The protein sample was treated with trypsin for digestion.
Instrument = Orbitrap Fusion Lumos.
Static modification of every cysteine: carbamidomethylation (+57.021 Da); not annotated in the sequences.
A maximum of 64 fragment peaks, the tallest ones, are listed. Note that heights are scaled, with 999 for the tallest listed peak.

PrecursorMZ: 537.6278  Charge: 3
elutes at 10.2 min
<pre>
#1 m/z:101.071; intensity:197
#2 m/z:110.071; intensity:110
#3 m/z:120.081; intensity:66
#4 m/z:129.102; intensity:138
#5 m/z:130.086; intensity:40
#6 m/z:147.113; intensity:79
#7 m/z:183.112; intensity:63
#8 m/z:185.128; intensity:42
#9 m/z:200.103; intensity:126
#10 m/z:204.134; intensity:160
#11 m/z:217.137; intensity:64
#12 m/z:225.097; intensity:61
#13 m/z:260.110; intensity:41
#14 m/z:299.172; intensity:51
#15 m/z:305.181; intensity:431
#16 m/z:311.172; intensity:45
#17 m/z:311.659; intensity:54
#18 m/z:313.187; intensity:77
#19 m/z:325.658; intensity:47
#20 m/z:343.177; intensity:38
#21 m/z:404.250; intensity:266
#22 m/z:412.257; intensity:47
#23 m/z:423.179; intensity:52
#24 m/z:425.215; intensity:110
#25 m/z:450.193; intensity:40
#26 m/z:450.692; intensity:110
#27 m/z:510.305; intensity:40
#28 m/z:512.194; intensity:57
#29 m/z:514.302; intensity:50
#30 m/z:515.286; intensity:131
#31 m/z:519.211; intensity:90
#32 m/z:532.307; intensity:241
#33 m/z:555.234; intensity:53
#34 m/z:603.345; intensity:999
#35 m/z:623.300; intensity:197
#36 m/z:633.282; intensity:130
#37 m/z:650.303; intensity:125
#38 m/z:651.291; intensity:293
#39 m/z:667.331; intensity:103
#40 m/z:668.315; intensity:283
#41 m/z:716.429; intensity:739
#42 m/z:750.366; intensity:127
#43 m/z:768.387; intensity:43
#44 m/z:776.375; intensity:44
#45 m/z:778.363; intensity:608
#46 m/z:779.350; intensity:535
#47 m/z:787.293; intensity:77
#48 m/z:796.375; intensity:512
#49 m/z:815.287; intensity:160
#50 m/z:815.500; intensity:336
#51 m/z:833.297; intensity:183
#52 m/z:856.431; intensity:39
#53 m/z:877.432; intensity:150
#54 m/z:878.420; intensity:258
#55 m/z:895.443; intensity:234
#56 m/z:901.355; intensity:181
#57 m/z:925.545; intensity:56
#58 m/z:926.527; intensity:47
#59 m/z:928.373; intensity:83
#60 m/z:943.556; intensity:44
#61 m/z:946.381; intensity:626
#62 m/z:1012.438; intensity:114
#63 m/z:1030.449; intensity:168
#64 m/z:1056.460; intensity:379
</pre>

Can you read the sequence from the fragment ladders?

Precursor (3+) at m/z 537.6278: neutral mass 1609.862 Da.

y ladder as read from the C-terminus, with water plus a proton (19.018) as the base:
y1 147.113: +128.095 = K
y2 204.134: +57.021 = G
y3 305.181: +101.047 = T
y4 404.250: +99.069 = V
y5 532.307: +128.057 = Q
y6 603.345: +71.038 = A
y7 716.429: +113.084 = L/I
y8 815.500: +99.071 = V
y9 943.556: +128.056 = Q
Last y ion to whole peptide (MH+): 667.31 = an unassigned stretch

b ladder, starting at 1.007 for a proton, read from the N-terminus:
b2 200.103: +199.096 = tentatively A + Q, order unknown
b ion 555.234: +355.131 = an unassigned stretch
b ion 668.315: +113.081 = L/I
b ion 796.375: +128.060 = Q
b ion 895.443: +99.068 = V

Sequence with mass gaps: [199.096][355.131]LQVLAQVTGK. L is written for L/I.

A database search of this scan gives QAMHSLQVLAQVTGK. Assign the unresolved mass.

QA weighs 199.096, for the gap of 199.096.
MHS weighs 355.131, for the gap of 355.131.
The whole peptide comes to 1609.861 Da, against 1609.862 measured.

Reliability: 99%
Matched peaks: a1 = 101.07, immonium H = 110.07, y1-H2O = 129.10, y1-NH3 = 130.09, y1 = 147.11, int LA = 185.13, b2 = 200.10, y2 = 204.13, int HS = 225.10, int AQV = 299.17, y3 = 305.18, int LAQ = 313.19, b6-H2O(2+) = 325.66, y4 = 404.25, int QVLA = 412.26, b4-H2O = 450.19, y5-H2O = 514.30, y5-NH3 = 515.29, y5 = 532.31, b5 = 555.23, y6 = 603.35, b6-H2O = 650.30, b6-NH3 = 651.29, b6 = 668.32, y7 = 716.43, b7-H2O = 778.36, b7-NH3 = 779.35, b7 = 796.38, y8 = 815.50, b8-H2O = 877.43, b8-NH3 = 878.42, b8 = 895.44, y9-H2O = 925.55, y9-NH3 = 926.53, y9 = 943.56